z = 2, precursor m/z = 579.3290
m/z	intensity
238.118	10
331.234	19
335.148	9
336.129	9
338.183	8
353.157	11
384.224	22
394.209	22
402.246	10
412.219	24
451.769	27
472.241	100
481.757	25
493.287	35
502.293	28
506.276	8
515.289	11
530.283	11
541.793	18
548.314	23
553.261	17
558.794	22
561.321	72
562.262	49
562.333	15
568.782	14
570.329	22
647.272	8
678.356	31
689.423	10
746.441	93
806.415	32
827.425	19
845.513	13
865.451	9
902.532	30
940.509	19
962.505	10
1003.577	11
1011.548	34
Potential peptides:
- GPTGVGKTELAK - confident
Formula: C50H88N14O17
Calculated mass: 1156.6452 Da
Bond coverage: 9 of 11
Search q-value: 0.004
Measured neutral mass: 1156.643 Da
Specificity: one end was not made by the enzyme
Order taken from the database: G1-P2, T8-E9
Peaks accounted for: 746.441 y7; 561.321 y5; 493.287 y10-H2O++; 1011.548 b11; 902.532 y9; 502.293 y10++; 451.769 y9++; 412.219 b5; 570.329 p-H2O++; 394.209 b5-H2O; 384.224 a5; 940.509 b10; 331.234 y3; 827.425 b9; 845.513 y8; 1003.577 y10; 238.118 b3-H2O; 689.423 y6; 506.276 b11++

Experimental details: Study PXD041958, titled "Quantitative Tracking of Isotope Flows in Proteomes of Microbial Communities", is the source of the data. For digestion, trypsin was used. Mass spectrometer LTQ Orbitrap Velos, fragmentation CID.